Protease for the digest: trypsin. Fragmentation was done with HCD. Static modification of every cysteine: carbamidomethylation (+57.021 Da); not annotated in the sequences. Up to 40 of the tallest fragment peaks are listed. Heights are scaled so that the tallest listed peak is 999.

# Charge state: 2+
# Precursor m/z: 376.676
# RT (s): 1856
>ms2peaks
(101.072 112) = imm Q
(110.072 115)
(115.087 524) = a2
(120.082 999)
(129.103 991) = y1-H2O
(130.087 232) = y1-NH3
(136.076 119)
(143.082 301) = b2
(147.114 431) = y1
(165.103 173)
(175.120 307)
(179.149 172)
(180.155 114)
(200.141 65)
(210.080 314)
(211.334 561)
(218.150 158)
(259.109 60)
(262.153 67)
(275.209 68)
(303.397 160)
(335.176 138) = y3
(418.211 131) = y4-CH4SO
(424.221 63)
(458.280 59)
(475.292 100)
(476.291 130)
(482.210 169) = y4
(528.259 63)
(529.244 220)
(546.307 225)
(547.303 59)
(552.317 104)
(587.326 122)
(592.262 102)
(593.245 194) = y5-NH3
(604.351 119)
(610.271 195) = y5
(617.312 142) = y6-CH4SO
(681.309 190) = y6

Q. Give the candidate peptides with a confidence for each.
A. AAQM(ox)GMK - 95%